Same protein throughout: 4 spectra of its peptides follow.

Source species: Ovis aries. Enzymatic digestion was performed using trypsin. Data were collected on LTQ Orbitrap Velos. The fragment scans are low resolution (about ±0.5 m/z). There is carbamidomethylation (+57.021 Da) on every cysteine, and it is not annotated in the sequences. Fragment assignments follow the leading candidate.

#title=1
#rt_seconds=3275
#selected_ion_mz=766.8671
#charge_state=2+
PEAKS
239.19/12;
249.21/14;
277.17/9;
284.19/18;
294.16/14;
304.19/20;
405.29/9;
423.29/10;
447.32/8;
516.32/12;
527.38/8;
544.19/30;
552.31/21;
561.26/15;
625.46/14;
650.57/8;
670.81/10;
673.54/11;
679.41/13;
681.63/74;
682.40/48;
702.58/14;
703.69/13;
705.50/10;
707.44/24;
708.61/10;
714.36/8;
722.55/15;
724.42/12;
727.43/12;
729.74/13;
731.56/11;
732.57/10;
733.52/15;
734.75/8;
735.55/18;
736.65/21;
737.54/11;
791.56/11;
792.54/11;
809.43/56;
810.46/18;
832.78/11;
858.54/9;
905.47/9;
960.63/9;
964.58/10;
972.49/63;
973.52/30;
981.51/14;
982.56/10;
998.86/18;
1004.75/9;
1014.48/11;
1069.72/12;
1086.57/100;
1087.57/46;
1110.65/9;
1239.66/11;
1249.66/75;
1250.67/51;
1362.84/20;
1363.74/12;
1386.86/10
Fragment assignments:
- 294.16: y2
- 423.29: y3
- 552.31: y4
- 809.43: y6
- 972.49: y7
- 1086.57: y8
- 1249.66: y9
- 625.46: y9²⁺
- 1362.84: y10
- 731.56: y11²⁺
- 284.19: b3
- 447.32: b4
- 561.26: b5
- 724.42: b6
- 981.51: b8
- 1110.65: b9
- 1239.66: b10
- 1386.86: b11
- 277.17: y2-NH3
- 707.44: b6-NH3
- 964.58: b8-NH3
- 405.29: y3-H2O or y6²⁺
- 544.19: b5-NH3 or y8²⁺
- 681.63: y5 or y10²⁺
- 708.61: b6-NH3 M+1
- 810.46: y6 M+1
- 973.52: y7 M+1
- 982.56: b8 M+1
- 1087.57: y8 M+1
- 1250.67: y9 M+1
- 1363.74: y10 M+1
Top candidate: AVLYNYQEEEFK
Posterior probability: 99%
Competing matches: nothing close

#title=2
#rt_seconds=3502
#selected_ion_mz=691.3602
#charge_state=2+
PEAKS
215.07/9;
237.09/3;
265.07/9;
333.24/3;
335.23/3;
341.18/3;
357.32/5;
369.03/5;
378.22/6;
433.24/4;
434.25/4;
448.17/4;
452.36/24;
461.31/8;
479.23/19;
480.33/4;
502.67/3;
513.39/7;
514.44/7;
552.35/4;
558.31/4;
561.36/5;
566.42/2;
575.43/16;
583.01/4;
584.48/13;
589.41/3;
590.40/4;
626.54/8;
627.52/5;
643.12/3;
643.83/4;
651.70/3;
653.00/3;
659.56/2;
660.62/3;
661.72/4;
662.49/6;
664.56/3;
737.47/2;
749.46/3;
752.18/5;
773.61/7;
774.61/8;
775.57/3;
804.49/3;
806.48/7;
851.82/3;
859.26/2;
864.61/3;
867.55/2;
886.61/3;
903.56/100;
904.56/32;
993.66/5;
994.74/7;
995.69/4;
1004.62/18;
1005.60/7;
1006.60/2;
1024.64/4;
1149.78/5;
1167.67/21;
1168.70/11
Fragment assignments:
- 335.23: y2
- 448.17: y3
- 561.36: y4
- 662.49: y5
- 749.46: y6
- 806.48: y7
- 903.56: y8
- 452.36: y8²⁺
- 1004.62: y9
- 1167.67: y10
- 584.48: y10²⁺
- 215.07: b2
- 378.22: b3
- 479.23: b4
- 575.43: y10-H2O²⁺
- 461.31: b4-H2O
- 558.31: b5-H2O
- 480.33: b4 M+1
- 904.56: y8 M+1
- 1005.60: y9 M+1
- 1168.70: y10 M+1
Top candidate: TIYTPGSTLLCR
Posterior probability: 99%
Competing matches: nothing close

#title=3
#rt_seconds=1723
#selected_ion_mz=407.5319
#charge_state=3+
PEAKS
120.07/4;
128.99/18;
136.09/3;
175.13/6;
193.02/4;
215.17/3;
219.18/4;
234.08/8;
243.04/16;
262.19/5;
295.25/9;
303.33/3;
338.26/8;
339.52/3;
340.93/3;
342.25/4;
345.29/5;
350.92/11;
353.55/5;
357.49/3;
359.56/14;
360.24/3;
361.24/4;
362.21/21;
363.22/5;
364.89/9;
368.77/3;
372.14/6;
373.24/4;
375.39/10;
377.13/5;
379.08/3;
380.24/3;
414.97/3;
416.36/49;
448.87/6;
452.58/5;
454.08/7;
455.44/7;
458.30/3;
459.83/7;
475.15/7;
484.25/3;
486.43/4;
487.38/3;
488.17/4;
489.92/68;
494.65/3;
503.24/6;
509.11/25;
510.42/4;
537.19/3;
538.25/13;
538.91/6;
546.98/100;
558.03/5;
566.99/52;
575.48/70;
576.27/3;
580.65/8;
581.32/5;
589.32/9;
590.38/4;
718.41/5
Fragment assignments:
- 175.13: y1
- 338.26: y2
- 475.15: y3
- 589.32: y4
- 295.25: y4²⁺
- 359.56: y5²⁺
- 416.36: y6²⁺
- 489.92: y7²⁺
- 546.98: y8²⁺
- 575.48: y9²⁺
- 128.99: b2
- 243.04: b3
- 503.24: b5
- 372.14: b4-H2O
- 362.21: a4
- 364.89: y8³⁺ or b7-H2O²⁺
- 538.25: y8-NH3²⁺ or y8-H2O²⁺
- 120.07: immonium F
- 136.09: immonium Y
- 590.38: y4 M+1
Top candidate: AGNFLENHYR
Posterior probability: 99%
Competing matches: nothing close

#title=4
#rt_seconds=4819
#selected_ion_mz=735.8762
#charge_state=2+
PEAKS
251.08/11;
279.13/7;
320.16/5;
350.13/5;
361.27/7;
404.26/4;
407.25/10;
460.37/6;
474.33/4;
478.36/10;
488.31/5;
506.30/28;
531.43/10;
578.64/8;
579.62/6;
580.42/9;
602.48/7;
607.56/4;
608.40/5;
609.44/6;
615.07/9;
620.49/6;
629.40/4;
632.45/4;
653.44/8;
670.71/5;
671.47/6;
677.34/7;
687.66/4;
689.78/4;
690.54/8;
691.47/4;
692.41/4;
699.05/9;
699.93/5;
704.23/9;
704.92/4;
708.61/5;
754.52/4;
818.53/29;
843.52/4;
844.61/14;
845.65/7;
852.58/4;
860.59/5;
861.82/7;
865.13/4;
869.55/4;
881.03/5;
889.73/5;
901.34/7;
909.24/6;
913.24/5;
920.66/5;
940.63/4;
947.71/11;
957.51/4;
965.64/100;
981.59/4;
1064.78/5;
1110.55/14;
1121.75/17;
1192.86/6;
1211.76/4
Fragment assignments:
- 361.27: y3
- 531.43: y5
- 602.48: y6
- 818.53: y8
- 965.64: y9
- 1064.78: y10
- 1121.75: y11
- 1192.86: y12
- 279.13: b2
- 350.13: b3
- 407.25: b4
- 506.30: b5
- 653.44: b6
- 754.52: b7
- 869.55: b8
- 940.63: b9
- 1110.55: b11
- 1211.76: b12
- 488.31: b5-H2O
- 251.08: a2
- 478.36: a5
Top candidate: DYAGVFTDAGLTLK
Posterior probability: 99%
Competing matches: nothing close

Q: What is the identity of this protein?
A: Uncharacterized protein (LOC114114921, A0AC11BZ43).